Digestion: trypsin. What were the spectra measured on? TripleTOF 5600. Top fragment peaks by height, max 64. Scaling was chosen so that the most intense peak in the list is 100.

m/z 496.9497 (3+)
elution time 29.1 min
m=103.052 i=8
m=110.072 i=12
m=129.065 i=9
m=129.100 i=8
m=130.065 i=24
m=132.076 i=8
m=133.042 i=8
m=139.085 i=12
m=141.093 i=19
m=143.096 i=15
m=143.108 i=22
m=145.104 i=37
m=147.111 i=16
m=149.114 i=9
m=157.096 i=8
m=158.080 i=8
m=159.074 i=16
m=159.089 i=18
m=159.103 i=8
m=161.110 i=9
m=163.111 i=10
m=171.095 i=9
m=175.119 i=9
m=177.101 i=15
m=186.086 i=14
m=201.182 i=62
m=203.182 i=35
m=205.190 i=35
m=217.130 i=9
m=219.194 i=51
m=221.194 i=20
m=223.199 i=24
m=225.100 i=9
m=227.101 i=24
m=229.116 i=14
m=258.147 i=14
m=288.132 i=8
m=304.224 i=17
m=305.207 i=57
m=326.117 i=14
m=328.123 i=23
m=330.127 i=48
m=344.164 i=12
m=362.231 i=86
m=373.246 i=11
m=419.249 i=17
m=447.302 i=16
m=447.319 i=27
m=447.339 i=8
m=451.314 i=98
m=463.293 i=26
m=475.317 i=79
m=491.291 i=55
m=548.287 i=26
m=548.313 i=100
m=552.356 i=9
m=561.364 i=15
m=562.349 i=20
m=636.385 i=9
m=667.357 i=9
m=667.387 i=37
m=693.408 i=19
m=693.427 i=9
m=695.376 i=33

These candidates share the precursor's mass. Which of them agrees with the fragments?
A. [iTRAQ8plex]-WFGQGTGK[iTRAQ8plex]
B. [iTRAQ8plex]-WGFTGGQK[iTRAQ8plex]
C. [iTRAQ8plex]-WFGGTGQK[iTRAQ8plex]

Candidate B: [iTRAQ8plex]-WGFTGGQK[iTRAQ8plex]. Matching the b and y ions to the spectrum gives 3 for A, 5 for B and 3 for C.

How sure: very likely
Matched peaks: immonium W 159.09, y1+ 451.31, a1+ 463.29, b1+ 491.29, b2+ 548.31, y2-H2O+ 561.36, y2-NH3+ 562.35, a3+ 667.39, y4+ 693.43, b3+ 695.38